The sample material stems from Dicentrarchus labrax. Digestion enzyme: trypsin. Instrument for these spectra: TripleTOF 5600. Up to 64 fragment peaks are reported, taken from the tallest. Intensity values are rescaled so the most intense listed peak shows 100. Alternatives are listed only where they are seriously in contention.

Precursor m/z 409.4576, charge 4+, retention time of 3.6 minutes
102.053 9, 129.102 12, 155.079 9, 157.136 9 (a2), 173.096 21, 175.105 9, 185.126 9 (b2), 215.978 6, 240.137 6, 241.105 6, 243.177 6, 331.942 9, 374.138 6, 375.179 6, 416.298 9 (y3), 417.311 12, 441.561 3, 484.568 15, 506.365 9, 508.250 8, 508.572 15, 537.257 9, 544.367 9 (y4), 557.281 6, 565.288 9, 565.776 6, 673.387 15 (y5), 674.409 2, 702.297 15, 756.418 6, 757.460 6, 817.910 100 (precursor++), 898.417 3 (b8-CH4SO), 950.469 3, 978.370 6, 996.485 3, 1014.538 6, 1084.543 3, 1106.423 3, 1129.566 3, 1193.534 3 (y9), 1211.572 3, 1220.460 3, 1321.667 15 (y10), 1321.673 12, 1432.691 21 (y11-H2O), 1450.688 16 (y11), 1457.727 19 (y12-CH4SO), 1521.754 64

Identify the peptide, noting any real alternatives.
LAEKDEEM(ox)EQIKR
Confidence: firm
Could also be: none in contention

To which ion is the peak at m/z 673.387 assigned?
m/z 673.387 is due to y5, that is, the last 5 residues (EQIKR), charge 1+.